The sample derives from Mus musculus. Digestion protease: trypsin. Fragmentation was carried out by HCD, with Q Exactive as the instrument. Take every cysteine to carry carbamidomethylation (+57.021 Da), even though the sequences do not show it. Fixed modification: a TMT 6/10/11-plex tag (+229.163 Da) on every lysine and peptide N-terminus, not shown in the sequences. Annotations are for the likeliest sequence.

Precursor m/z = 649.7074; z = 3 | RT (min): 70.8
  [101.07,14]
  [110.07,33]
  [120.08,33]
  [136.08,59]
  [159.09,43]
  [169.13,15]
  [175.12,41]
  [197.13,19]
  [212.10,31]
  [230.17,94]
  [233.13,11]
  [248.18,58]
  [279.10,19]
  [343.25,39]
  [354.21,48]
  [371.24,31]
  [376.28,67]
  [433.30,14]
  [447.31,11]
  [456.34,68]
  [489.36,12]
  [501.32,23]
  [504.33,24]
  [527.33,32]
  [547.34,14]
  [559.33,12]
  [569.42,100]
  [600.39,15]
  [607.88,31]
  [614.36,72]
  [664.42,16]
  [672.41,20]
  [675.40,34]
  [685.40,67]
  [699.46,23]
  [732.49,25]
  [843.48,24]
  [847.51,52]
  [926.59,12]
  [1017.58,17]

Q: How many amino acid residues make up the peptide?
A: A total of 16 residues.

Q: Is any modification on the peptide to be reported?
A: No modifications to list.

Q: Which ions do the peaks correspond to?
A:
* 136.08 = Imm-Y
* 169.13 = VP-CO internal
* 175.12 = y_1+
* 197.13 = VP internal
* 230.17 = whole tag
* 279.10 = YD internal
* 343.25 = b_1+
* 354.21 = y_3-NH3+
* 371.24 = y_3+
* 456.34 = b_2+
* 527.33 = y_5+
* 569.42 = b_3+
* 614.36 = y_6+
* 685.40 = y_7+
* 732.49 = b_4+
* 847.51 = b_5+
* 1017.58 = b_7-H2O+

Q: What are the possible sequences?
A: LLIYDTSNLASGVPVR (99%)

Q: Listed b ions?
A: b1, b2, b3, b4 and b5.